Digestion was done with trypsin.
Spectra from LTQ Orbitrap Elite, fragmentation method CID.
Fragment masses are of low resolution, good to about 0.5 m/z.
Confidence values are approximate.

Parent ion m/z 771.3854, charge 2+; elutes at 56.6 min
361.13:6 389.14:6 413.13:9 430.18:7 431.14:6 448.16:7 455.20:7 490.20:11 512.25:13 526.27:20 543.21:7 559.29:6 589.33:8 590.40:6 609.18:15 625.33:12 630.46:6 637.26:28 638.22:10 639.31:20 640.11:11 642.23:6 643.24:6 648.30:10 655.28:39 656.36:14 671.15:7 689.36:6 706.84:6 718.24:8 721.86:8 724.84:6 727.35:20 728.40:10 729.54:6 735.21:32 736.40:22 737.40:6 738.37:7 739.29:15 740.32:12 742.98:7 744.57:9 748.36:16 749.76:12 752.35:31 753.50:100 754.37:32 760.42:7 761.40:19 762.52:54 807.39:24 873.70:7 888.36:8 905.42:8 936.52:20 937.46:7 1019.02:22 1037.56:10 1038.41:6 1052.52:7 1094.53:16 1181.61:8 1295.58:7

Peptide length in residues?
It contains 14 residues.

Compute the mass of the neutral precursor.
Take the m/z, subtract 1.00728, multiply what remains by 2, and you get 1540.756 Da.

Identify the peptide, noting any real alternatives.
FVNSGTEAVM(ox)TTIR
Posterior probability: 99%

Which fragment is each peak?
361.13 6 b3
389.14 6 y3
413.13 9 unknown
430.18 7 b4-H2O
431.14 6 unknown
448.16 7 b4
455.20 7 unknown
490.20 11 y4
512.25 13 unknown
526.27 20 unknown
543.21 7 unknown
559.29 6 unknown
589.33 8 b6-NH3
590.40 6 unknown
609.18 15 unknown
625.33 12 unknown
630.46 6 unknown
637.26 28 y5
638.22 10 y5 M+1
639.31 20 y12-H2O 2+
640.11 11 unknown
642.23 6 unknown
643.24 6 unknown
648.30 10 y12 2+
655.28 39 unknown
656.36 14 unknown
671.15 7 unknown
689.36 6 unknown
706.84 6 unknown
718.24 8 b7-NH3
721.86 8 unknown
724.84 6 unknown
727.35 20 unknown
728.40 10 unknown
729.54 6 unknown
735.21 32 b7
736.40 22 y6
737.40 6 y6 M+1
738.37 7 unknown
739.29 15 unknown
740.32 12 unknown
742.98 7 unknown
744.57 9 unknown
748.36 16 unknown
749.76 12 unknown
752.35 31 unknown
753.50 100 unknown
754.37 32 unknown
760.42 7 unknown
761.40 19 unknown
762.52 54 prec-H2O 2+
807.39 24 y7
873.70 7 unknown
888.36 8 b9-NH3
905.42 8 b9
936.52 20 y8
937.46 7 y8 M+1
1019.02 22 unknown
1037.56 10 y9
1038.41 6 y9 M+1
1052.52 7 b10
1094.53 16 y10
1181.61 8 y11
1295.58 7 y12

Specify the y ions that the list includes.
y3, y4, y5, y6, y7, y8, y9, y10, y11 and y12.

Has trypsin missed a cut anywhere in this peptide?
Zero missed sites.